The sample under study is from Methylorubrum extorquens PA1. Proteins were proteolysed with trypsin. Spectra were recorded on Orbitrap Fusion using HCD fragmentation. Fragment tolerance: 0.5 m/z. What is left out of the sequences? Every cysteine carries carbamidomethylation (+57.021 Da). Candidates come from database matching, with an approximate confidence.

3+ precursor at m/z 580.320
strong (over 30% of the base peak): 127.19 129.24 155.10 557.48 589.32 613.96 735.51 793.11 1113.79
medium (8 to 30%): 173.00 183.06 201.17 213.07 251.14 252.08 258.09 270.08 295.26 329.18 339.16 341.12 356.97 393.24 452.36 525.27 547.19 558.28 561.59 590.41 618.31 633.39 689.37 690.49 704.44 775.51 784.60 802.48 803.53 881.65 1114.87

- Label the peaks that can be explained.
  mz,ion
393.24,y(3)
589.32,y(5)
295.26,y(5) 2+
704.44,y(6)
775.51,y(7)
452.36,y(8) 2+
1113.79,y(10)
557.48,y(10) 2+
613.96,y(11) 2+
735.51,y(14) 2+
793.11,y(15) 2+
561.59,y(16) 3+
155.10,b(2)
270.08,b(3)
127.19,a(2)
590.41,y(5) M+1
1114.87,y(10) M+1

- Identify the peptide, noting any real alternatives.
  GPDGSVLPLKADPVAFR (0.99)

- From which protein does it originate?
  1,4-alpha-glucan branching enzyme GlgB (glgB, A0A1S1PA53), residues 246 to 262.